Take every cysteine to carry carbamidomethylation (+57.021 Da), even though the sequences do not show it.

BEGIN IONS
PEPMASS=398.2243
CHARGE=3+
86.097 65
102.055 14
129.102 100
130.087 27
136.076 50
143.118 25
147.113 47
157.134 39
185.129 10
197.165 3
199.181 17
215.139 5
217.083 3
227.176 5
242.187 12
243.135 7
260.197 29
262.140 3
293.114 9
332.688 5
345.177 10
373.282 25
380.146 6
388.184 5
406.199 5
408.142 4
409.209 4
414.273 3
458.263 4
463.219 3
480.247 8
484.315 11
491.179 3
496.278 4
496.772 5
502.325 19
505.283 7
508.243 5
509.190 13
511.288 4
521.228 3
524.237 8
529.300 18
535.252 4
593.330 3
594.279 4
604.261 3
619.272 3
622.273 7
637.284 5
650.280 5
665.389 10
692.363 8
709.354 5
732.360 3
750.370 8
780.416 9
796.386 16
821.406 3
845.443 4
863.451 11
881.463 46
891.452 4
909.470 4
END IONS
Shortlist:
1. [Acetyl]-KELN[Deamidated]YELLK: tentative, 55%
2. [Acetyl]-KELNYELLK isolated at M+1: speculative, 35%
Measured neutral mass: 1191.651 Da
Fragment annotation (first sequence): 86.10 = imm. L/I, 102.06 = imm. E, 129.10 = y1-H2O, 130.09 = y1-NH3, 136.08 = imm. Y, 143.12 = a1, 147.11 = y1, 242.19 = y2-H2O, 260.20 = y2, 373.28 = y3, 388.18 = int(YEL-H2O), 406.20 = int(YEL), 408.14 = int(N[Deamidated]YE), 484.32 = y4-H2O, 502.33 = y4, 521.23 = int(ELN[Deamidated]Y), 665.39 = y5, 780.42 = y6

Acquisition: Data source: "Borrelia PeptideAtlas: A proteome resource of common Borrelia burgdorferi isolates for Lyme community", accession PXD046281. The sample was prepared from Borreliella burgdorferi. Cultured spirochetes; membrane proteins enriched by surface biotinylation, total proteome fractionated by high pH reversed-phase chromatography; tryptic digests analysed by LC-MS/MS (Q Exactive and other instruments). Sample details: run type: fraction series; strain: B31-5A4; extract: total proteome, high pH reversed-phase fractionation; fraction: fraction 3.